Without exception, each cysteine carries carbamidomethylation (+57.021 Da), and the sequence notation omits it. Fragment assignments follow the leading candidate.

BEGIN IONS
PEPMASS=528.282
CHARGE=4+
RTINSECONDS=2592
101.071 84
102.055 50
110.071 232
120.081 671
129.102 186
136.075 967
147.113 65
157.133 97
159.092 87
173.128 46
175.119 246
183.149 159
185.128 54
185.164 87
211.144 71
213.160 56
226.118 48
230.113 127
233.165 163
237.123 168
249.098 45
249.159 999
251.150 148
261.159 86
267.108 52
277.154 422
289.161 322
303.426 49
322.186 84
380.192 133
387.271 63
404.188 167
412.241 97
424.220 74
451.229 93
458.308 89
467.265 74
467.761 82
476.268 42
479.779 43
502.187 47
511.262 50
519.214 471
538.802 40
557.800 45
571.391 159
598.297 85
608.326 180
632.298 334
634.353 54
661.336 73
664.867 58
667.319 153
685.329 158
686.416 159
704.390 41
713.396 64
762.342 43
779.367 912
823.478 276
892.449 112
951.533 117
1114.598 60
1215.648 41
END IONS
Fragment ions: {"y(1)": 175.119, "y(3)": 387.271, "y(4)": 458.308, "y(5)": 571.391, "y(6)": 686.416, "y(7)": 823.478, "y(7)(2+)": 412.241, "y(8)": 951.533, "y(8)(2+)": 476.268, "y(9)": 1114.598, "y(9)(2+)": 557.800, "y(10)": 1215.648, "y(10)(2+)": 608.326, "y(11)(2+)": 664.867, "y(12)(2+)": 713.396, "b(2)": 251.150, "b(3)": 380.192, "b(4)": 451.229, "b(4)(2+)": 226.118, "b(5)": 598.297, "b(6)": 685.329, "y(8)-18(2+)": 467.265, "y(8)-17(2+)": 467.761, "y(12)-18(2+)": 704.390, "b(6)-18": 667.319, "internal LA-28": 157.133, "internal PI-28": 183.149, "internal LA": 185.128, "internal LV-28": 185.164, "internal PI": 211.144, "internal LV": 213.160, "internal HE-18": 249.098, "internal HE": 267.108, "imm. Q": 101.071, "imm. E": 102.055, "imm. H": 110.071, "imm. F": 120.081, "imm. Y": 136.075}
Putative IDs:
  LHEAFSPITYQHDLALVR - 99%
Molecular formula: C97H148N26O27
Monoisotopic mass: 2109.1007 Da
Explained intensity: 51%
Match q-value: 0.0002
Precursor neutral mass: 2109.099 Da

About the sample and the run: Proteins were cut into peptides with trypsin. Instrument: Q Exactive HF-X.